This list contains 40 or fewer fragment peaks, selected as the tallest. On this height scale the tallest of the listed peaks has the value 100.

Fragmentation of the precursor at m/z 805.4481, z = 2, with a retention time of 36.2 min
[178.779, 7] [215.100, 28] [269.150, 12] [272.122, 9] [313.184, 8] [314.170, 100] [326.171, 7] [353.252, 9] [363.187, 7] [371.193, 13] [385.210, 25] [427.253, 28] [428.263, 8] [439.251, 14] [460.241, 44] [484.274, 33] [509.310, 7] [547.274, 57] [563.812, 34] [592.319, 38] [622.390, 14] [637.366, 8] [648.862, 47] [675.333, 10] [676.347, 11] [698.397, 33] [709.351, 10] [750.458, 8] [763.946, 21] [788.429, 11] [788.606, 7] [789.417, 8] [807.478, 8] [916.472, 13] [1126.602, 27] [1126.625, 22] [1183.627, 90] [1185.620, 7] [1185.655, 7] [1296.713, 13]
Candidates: {"DVVLGPIQLQSPSKE": 0.99}
PTMs: none; Calculated mass: 1608.8723 Da; Backbone bonds with an ion: 10 of 14; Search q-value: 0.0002; Taxon: Mus musculus
Assignments: b2 (215.100); SPS internal (272.122); PSK internal (313.184); b3 (314.170); y3 (363.187); b4 (427.253); y4 (460.241); b5 (484.274); y5 (547.274); y10 2+ (563.812); y11 2+ (592.319); y12 2+ (648.862); y6 (675.333); y13 2+ (698.397); y7 (788.429); y8 (916.472); y10 (1126.602); y11 (1183.627); y12 (1296.713)

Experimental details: Sample source (organism): Mus musculus. Sample details: material: pancreas; extract: endogenous peptide extract. Protease: none. For these measurements the instrument was timsTOF HT.